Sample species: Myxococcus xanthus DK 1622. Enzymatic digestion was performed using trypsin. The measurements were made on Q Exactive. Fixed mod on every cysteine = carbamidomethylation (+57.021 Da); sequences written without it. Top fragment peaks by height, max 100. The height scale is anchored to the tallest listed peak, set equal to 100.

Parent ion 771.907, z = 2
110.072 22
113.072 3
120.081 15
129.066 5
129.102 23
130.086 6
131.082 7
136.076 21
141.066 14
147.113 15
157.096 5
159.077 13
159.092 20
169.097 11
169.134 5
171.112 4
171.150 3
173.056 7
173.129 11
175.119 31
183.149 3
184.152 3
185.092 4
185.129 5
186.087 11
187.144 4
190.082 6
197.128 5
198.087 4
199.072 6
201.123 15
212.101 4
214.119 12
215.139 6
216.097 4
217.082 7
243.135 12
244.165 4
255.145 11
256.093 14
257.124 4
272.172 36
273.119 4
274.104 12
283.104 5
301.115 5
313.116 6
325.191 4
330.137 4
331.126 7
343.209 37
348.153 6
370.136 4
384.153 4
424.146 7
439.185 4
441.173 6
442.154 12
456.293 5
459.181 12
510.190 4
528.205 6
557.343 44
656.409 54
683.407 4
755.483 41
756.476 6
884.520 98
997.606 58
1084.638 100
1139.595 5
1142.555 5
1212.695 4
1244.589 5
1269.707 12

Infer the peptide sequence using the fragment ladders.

Neutral precursor mass: 1541.799 Da, from m/z 771.907 at charge 2+.

y ions: C-terminus first, starting mass water plus a proton (19.018):
y1 175.119: +156.101 = R
y2 272.172: +97.053 = P
y3 343.209: +71.037 = A
y4 456.293: +113.084 = L/I
y5 557.343: +101.050 = T
y6 656.409: +99.066 = V
y7 755.483: +99.074 = V
y8 884.520: +129.037 = E
y9 997.606: +113.086 = L/I
y10 1084.638: +87.032 = S
y11 1212.695: +128.057 = Q
y12 1269.707: +57.012 = G
MH+ minus the last y ion: 273.10 = a gap, perhaps C(+57.02) + L/I, or S + W

b ions: N-terminus first, starting mass one proton (1.007):
b2 159.077: +158.070 = a gap, perhaps A + S, or G + T
b3 274.104: +115.027 = D
b4 331.126: +57.022 = G
b5 459.181: +128.055 = Q

These steps get as far as [gap 158.070]DGQSLEVVTLAPR, leaving the gaps open. L is written for L/I.

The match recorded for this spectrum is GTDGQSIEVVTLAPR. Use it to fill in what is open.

The gap of 158.070 is GT, calculated 158.069.
Total: 1541.805 Da calculated, 1541.799 Da from the precursor.

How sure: 0.99
Labelled peaks:
131.082	a2
141.066	b2-18
159.077	b2
169.097	int AP
173.056	int DG
173.129	int SI-28
175.119	y1
185.129	int LA
186.087	int GQ
187.144	int TL-28
197.128	int TL-18
198.087	int QS-18
199.072	int TD-18
201.123	int SI
215.139	int TL
216.097	int QS
217.082	int TD
243.135	int IE
255.145	y2-17
256.093	b3-18
272.172	y2
273.119	int GQS
274.104	b3
301.115	int DGQ
313.116	b4-18
331.126	b4
343.209	y3
441.173	b5-18
442.154	b5-17
456.293	y4
459.181	b5
528.205	b6-18
557.343	y5
656.409	y6
755.483	y7
884.520	y8
997.606	y9
1084.638	y10
1212.695	y11
1269.707	y12